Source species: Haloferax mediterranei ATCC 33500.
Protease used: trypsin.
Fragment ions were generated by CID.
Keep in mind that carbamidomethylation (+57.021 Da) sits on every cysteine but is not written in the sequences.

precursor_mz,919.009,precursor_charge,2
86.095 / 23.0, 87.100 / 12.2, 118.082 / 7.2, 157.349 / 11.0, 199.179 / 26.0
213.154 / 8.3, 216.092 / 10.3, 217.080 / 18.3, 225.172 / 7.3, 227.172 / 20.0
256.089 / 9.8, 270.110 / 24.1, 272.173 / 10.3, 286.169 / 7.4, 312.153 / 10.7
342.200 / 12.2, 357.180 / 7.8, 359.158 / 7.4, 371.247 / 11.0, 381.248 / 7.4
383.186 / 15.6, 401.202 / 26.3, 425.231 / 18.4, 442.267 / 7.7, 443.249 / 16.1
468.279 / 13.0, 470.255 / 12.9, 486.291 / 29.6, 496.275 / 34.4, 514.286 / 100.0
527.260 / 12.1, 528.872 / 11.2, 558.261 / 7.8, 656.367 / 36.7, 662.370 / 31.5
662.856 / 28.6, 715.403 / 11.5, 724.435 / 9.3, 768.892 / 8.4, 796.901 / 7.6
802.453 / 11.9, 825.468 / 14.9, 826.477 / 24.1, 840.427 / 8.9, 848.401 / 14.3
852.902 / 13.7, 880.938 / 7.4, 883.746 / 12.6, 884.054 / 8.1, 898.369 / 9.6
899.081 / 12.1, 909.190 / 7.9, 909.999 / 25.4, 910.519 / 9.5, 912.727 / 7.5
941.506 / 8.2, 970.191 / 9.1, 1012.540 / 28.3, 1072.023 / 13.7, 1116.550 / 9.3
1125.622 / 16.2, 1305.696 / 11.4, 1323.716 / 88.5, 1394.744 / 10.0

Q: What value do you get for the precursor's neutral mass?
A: First m/z − 1.00728, then × 2: 1836.003 Da.

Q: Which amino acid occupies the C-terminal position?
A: Arginine (R)

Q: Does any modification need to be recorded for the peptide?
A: No, nothing to report.

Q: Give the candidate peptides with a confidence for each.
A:
* LLDTAPTLADAVGLDVPR 99%

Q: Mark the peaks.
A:
86.095  L/I immonium
199.179  a2
217.080  internal DT
227.172  b2
272.173  y2
312.153  internal DVP
342.200  b3
371.247  y3
401.202  internal LDTA
425.231  b4-H2O
443.249  b4
486.291  a5
496.275  b5-H2O
514.286  b5
656.367  y6
662.370  y13++
825.468  b8
826.477  y8
909.999  precursor-H2O++
941.506  y9
1012.540  y10
1125.622  y11
1305.696  y13-H2O
1323.716  y13
1394.744  y14

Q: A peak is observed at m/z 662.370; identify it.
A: Peak at m/z 662.370, assigned y13++: the last 13 residues (PTLADAVGLDVPR), charge 2+.